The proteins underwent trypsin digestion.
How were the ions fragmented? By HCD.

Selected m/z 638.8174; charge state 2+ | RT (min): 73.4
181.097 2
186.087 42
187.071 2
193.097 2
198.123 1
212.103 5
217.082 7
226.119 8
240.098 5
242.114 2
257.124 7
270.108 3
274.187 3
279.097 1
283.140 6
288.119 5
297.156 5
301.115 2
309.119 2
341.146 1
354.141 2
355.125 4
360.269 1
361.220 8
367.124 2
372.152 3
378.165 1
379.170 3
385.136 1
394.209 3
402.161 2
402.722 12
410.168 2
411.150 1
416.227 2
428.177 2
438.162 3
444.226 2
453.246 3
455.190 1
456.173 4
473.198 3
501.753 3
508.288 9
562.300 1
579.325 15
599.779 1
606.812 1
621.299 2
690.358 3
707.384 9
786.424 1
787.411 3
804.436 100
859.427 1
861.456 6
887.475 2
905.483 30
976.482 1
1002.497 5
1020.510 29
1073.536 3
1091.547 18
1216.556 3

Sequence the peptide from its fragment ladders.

Precursor neutral mass is 1275.620 Da (m/z 638.8174, charge state 2+).

y series, C-terminal residue first, counted from water plus a proton (19.018):
y2 274.187: +255.169 = a gap that could be R + V
y3 361.220: +87.033 = S
y4 508.288: +147.068 = F
y5 579.325: +71.037 = A
y6 707.384: +128.059 = Q
y7 804.436: +97.052 = P
y8 905.483: +101.047 = T
y9 1020.510: +115.027 = D
y10 1091.547: +71.037 = A
Step from the last y ion to MH+: 185.08 = a gap that could be A + N, or G + Q

Reading the b ions from the N-terminus, with a proton (1.007) as the start:
b2 186.087: +185.080 = a gap that could be A + N, or G + Q
b3 257.124: +71.037 = A
b4 372.152: +115.028 = D
b5 473.198: +101.046 = T

Partial sequence: <gap 185.080>ADTPQAFS<gap 255.169>.

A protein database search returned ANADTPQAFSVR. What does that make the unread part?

AN accounts for the 185.080 gap (calc. 185.080).
VR accounts for the 255.169 gap (calc. 255.170).
Calculated mass 1275.621 Da; observed 1275.620 Da.

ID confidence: near certain
Peak identities: y7 = 804.44 | b2 = 186.09 | y8 = 905.48 | y9 = 1020.51 | y10 = 1091.55 | y5 = 579.33 | y7++ = 402.72 | y6 = 707.38 | y4 = 508.29 | y3 = 361.22 | int. PQ = 226.12 | b3 = 257.12 | int. DT = 217.08 | y9-H2O = 1002.50 | b3-NH3 = 240.10 | int. PQA = 297.16 | int. ADT = 288.12 | b4-NH3 = 355.13 | b5-NH3 = 456.17 | y7-NH3 = 787.41 | y9-H2O++ = 501.75 | int. ADT-H2O = 270.11 | b4 = 372.15 | y10-H2O = 1073.54 | y6-NH3 = 690.36 | y7-NH3++ = 394.21 | y8++ = 453.25 | b5 = 473.20 | y2 = 274.19 | int. NAD = 301.12 | int. PQAF = 444.23 | int. AD = 187.07 | int. NADT = 402.16 | y8-H2O = 887.48 | b4-H2O = 354.14 | int. PQ-CO = 198.12 | b5-H2O = 455.19 | y5-NH3 = 562.30 | y7-H2O = 786.42